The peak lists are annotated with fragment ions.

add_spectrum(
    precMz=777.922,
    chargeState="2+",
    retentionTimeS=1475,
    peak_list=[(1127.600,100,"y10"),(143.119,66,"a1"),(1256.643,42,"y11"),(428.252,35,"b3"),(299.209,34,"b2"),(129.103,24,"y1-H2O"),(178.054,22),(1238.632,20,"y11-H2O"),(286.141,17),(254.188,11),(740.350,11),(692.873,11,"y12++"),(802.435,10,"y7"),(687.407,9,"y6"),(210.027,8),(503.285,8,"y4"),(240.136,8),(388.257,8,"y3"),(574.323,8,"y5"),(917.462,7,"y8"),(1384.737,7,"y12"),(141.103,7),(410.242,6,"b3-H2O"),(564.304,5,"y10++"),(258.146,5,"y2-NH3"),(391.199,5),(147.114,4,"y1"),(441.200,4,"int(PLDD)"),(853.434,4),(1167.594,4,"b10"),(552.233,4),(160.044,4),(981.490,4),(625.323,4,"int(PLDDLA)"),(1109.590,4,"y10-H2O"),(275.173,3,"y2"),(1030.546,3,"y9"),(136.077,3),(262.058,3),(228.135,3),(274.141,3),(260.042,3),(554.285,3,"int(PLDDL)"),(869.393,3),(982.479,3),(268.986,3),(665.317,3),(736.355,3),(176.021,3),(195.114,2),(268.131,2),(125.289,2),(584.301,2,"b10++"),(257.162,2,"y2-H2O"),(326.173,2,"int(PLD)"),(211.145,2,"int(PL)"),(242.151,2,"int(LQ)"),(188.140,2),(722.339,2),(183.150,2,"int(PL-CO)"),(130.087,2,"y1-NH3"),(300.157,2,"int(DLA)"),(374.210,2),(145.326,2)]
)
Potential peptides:
1) (cam)-IKEPLDDLADLQK | very likely
Modifications: carbamidomethylation on the N-terminus | Formula: C68H115N17O24 | Theoretical neutral mass: 1553.8301 Da | Explained intensity: 75% | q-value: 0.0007 | Observed mass: 1553.829 Da

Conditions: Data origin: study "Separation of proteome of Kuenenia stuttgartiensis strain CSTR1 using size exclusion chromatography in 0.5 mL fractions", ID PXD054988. Sampled organism(s): Candidatus Kuenenia stuttgartensis. Recorded for this sample: run type: fraction series; strain: CSTR1; material: cell extract; extract: size exclusion fraction F3 (0.5 mL); fraction: F3. Proteins were digested with trypsin. MS2 spectra: HCD, acquired on Orbitrap Fusion.